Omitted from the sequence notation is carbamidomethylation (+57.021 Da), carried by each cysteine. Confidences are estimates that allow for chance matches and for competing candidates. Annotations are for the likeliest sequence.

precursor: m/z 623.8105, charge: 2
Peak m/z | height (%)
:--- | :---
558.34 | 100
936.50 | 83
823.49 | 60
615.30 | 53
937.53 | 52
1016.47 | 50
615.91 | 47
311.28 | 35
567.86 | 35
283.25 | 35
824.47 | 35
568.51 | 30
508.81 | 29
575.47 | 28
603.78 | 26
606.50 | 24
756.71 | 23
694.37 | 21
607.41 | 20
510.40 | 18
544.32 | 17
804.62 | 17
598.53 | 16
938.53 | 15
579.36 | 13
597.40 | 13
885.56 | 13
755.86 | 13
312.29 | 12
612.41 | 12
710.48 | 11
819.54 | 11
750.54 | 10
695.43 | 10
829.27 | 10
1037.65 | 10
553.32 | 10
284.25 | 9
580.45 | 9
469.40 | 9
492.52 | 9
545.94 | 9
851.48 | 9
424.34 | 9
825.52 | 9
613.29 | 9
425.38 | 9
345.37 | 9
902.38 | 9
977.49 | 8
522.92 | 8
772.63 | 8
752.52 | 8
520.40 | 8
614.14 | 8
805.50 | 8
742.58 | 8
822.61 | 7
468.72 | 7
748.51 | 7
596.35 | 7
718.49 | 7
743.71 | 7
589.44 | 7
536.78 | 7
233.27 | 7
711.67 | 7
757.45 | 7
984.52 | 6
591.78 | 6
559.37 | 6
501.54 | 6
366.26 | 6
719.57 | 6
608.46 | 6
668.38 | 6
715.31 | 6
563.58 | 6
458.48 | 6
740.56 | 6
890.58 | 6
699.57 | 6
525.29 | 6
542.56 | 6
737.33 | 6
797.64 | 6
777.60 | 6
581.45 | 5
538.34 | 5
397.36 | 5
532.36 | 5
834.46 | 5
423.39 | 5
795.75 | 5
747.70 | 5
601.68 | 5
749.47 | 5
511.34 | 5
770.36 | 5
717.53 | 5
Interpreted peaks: 283.25 [a2], 311.28 [b2], 345.37 [y3], 424.34 [b3], 525.29 [a4], 553.32 [b4], 579.36 [y5], 615.30 [precursor-H2O^2], 668.38 [b5], 694.37 [y6], 695.43 [y6+i], 737.33 [b6-H2O], 823.49 [y7], 824.47 [y7+i], 902.38 [b7], 936.50 [y8], 937.53 [y8+i]
Ranking:
1. YFIEDSFGLR (99%)
Precursor mass error: +2.8 ppm | Intensity explained: 31% | Cleavages seen: 5 of 9 | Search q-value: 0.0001 | Measured neutral mass: 1245.606 Da | Order not shown by the fragments: Y1-F2, S6-F7, G8-R10

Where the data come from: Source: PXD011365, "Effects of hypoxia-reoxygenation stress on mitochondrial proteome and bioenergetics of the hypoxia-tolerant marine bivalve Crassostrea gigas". The biological source of the sample is Magallana gigas. Sample details: material: gill mitochondria; extract: phosphoprotein-enriched mitochondrial proteins. Enzyme: trypsin. The fragment scans are low resolution (about ±0.5 m/z).